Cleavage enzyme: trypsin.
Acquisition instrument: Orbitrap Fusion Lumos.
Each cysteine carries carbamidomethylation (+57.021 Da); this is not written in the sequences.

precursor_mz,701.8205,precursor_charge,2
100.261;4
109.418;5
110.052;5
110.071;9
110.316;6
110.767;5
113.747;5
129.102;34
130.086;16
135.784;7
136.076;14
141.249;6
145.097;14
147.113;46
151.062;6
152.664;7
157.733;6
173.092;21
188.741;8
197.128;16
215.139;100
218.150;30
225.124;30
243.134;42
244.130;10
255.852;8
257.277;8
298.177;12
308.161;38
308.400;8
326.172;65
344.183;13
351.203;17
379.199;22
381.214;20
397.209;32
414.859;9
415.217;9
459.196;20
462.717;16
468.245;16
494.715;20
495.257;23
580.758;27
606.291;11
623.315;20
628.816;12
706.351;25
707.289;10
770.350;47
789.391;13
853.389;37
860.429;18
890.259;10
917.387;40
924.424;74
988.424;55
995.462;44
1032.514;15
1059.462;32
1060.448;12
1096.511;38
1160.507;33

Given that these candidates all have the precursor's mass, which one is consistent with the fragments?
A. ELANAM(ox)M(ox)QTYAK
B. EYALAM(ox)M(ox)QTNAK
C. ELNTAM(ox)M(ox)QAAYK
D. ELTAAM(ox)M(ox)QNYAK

D: ELTAAM(ox)M(ox)QNYAK. Matching b and y ions: 6 for A, 2 for B, 5 for C and 16 for D.

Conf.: confident, 99%
Ions assigned: y1 147.113, y2 218.150, y3 381.214, y4 495.257, y5 623.315, y6 770.350, y7 917.387, y7++ 459.196, y8 988.424, y8++ 494.715, y9 1059.462, y10 1160.507, y10++ 580.758, b2 243.134, b3 344.183, b4 415.217, y1-H2O 129.102, y1-NH3 130.086, y5-NH3 606.291, y6-CH4SO 706.351, y7-CH4SO 853.389, y8-CH4SO 924.424, y8-CH4SO++ 462.717, y9-CH4SO 995.462, y10-CH4SO 1096.511, b2-H2O 225.124, b3-H2O 326.172, b4-H2O 397.209, b5-H2O 468.245, a2 215.139, internal TA-CO 145.097, internal TA 173.092, internal TAA 244.130, Y immonium 136.076